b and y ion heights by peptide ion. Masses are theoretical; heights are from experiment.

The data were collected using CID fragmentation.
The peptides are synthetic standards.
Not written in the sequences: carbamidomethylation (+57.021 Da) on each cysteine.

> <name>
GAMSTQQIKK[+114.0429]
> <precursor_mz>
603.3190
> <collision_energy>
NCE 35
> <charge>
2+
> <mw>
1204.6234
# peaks
ion 260.106: 7 = b3
ion 261.156: 69 = y1
ion 347.138: 12 = b4
ion 379.730: 2 = y5²⁺
ion 389.251: 100 = y2
ion 430.253: 17 = y6²⁺
ion 448.186: 8 = b5
ion 473.245: 4 = b9²⁺
ion 473.769: 45 = y7²⁺
ion 502.335: 49 = y3
ion 539.290: 59 = y8²⁺
ion 574.808: 47 = y9²⁺
ion 576.245: 23 = b6
ion 630.393: 36 = y4
ion 704.303: 15 = b7
ion 758.452: 36 = y5
ion 817.387: 51 = b8
ion 859.500: 37 = y6
ion 945.482: 21 = b9
ion 946.532: 45 = y7
ion 1077.572: 3 = y8

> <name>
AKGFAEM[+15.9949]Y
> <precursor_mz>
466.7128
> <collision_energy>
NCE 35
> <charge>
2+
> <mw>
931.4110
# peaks
ion 182.081: 47 = y1
ion 200.139: 26 = b2
ion 257.161: 2 = b3
ion 329.117: 50 = y2
ion 376.176: 44 = b7²⁺
ion 404.229: 45 = b4
ion 431.194: 12 = y7²⁺
ion 458.159: 73 = y3
ion 475.266: 30 = b5
ion 529.196: 46 = y4
ion 604.309: 41 = b6
ion 676.265: 4 = y5
ion 733.286: 67 = y6
ion 751.344: 100 = b7
ion 861.381: 3 = y7

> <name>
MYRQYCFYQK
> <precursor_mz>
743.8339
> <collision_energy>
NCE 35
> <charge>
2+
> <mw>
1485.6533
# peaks
ion 275.171: 8 = y2
ion 295.111: 2 = b2
ion 438.235: 17 = y3
ion 451.212: 16 = b3
ion 451.686: 3 = b6²⁺
ion 454.702: 1 = y6²⁺
ion 525.220: 7 = b7²⁺
ion 579.271: 16 = b4
ion 585.303: 20 = y4
ion 596.782: 11 = y8²⁺
ion 606.752: 10 = b8²⁺
ion 670.781: 7 = b9²⁺
ion 678.314: 7 = y9²⁺
ion 902.365: 35 = b6
ion 908.397: 11 = y6
ion 1036.456: 13 = y7
ion 1049.433: 79 = b7
ion 1192.557: 2 = y8
ion 1212.496: 100 = b8
ion 1340.555: 71 = b9

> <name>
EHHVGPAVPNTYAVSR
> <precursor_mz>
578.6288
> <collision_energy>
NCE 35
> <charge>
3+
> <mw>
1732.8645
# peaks
ion 361.219: 2 = y3
ion 364.677: 3 = b7²⁺
ion 414.212: 29 = b8²⁺
ion 432.257: 4 = y4
ion 454.235: 100 = y8²⁺
ion 462.738: 2 = b9²⁺
ion 503.236: 1 = b4
ion 503.769: 3 = y9²⁺
ion 519.759: 1 = b10²⁺
ion 560.258: 3 = b5
ion 570.283: 5 = b11²⁺
ion 595.320: 4 = y5
ion 616.325: 2 = y12²⁺
ion 651.815: 4 = b12²⁺
ion 687.333: 2 = b13²⁺
ion 696.367: 4 = y6
ion 728.347: 3 = b7
ion 734.389: 1 = y14²⁺
ion 810.410: 7 = y7
ion 827.416: 41 = b8
ion 907.463: 20 = y8

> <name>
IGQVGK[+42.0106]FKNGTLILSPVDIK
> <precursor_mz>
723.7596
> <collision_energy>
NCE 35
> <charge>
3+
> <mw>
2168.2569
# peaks
ion 260.197: 6 = y2
ion 286.176: 1 = y5²⁺
ion 299.171: 9 = b3
ion 313.187: 2 = b6²⁺
ion 375.224: 5 = y3
ion 386.234: 1 = y7²⁺
ion 398.240: 10 = b4
ion 442.776: 2 = y8²⁺
ion 450.769: 2 = b8²⁺
ion 455.261: 2 = b5
ion 474.292: 2 = y4
ion 499.318: 9 = y9²⁺
ion 507.790: 4 = b9²⁺
ion 536.301: 5 = b10²⁺
ion 549.842: 4 = y10²⁺
ion 571.345: 30 = y5
ion 578.353: 18 = y11²⁺
ion 586.825: 16 = b11²⁺
ion 625.367: 31 = b6
ion 635.374: 8 = y12²⁺
ion 643.367: 50 = b12²⁺
ion 658.377: 83 = y6
ion 699.422: 56 = y13²⁺
ion 756.451: 34 = b14²⁺
ion 771.461: 100 = y7
ion 772.435: 39 = b7
ion 772.956: 4 = y14²⁺
ion 799.967: 15 = b15²⁺
ion 848.493: 4 = b16²⁺
ion 858.009: 4 = y15²⁺
ion 884.545: 53 = y8
ion 886.519: 27 = y16²⁺
ion 898.027: 10 = b17²⁺
ion 900.530: 9 = b8
ion 936.054: 15 = y17²⁺
ion 955.541: 17 = b18²⁺
ion 997.629: 37 = y9
ion 1000.083: 4 = y18²⁺
ion 1012.083: 16 = b19²⁺
ion 1014.573: 6 = b9
ion 1028.594: 6 = y19²⁺
ion 1071.595: 3 = b10
ion 1098.677: 3 = y10
ion 1155.698: 3 = y11
ion 1172.642: 7 = b11
ion 1269.741: 2 = y12
ion 1285.726: 2 = b12
ion 1398.810: 1 = b13